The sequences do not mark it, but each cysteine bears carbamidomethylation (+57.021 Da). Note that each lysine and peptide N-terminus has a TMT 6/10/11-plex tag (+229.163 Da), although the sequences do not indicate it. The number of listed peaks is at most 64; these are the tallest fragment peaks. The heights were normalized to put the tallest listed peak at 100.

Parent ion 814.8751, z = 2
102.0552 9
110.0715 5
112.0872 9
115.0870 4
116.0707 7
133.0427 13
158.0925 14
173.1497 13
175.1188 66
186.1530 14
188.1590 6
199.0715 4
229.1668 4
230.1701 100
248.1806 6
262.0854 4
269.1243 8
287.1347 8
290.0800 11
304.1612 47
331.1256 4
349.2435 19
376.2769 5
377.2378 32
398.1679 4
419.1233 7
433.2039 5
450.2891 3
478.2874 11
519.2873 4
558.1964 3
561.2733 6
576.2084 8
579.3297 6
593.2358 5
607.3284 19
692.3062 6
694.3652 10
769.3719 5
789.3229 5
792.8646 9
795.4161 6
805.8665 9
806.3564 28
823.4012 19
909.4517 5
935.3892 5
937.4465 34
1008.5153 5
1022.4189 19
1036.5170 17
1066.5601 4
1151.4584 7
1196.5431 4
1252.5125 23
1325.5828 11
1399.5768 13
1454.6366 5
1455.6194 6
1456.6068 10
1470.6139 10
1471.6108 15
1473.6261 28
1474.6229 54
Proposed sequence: FTESENVCEER [99%]
Modified residues: only the fixed ones | Elemental formula: C64[13C]4H106N17[15N]O26S | Calculated monoisotopic mass: 1627.7351 Da | Precursor error: +0.3 ppm | Share of listed intensity explained: 71% | Cleavages seen: 10 of 10 | Organism: Canis lupus | Measured neutral mass: 1627.736 Da | Order not shown by the fragments: none
Marked peaks: immonium E at 102.0552; immonium R-17 at 112.0872; immonium C(cam) at 133.0427; y1-17 at 158.0925; y1 at 175.1188; intact tag at 230.1701; internal CE-28 at 262.0854; y2-17 at 287.1347; internal CE at 290.0800; y2 at 304.1612; internal SEN at 331.1256; a1 at 349.2435; b1 at 377.2378; internal CEE at 419.1233; y3 at 433.2039; a2 at 450.2891; b2 at 478.2874; y4-17 at 576.2084; a3 at 579.3297; y4 at 593.2358; b3 at 607.3284; y5 at 692.3062; b4 at 694.3652; y6-17 at 789.3229; precursor-18^2+ at 805.8665; y6 at 806.3564; b5 at 823.4012; a6 at 909.4517; y7 at 935.3892; b6 at 937.4465; a7 at 1008.5153; y8 at 1022.4189; b7 at 1036.5170; y9 at 1151.4584; b8 at 1196.5431; y10 at 1252.5125; b9 at 1325.5828; b10 at 1454.6366

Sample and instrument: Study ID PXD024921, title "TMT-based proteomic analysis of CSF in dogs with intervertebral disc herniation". Taxon: Canis lupus familiaris. Recorded for this sample: material: cerebrospinal fluid; multiplexed groups: intervertebral disc herniation and healthy control, with pooled internal standard. The protease used was trypsin. Which instrument? Q Exactive Plus.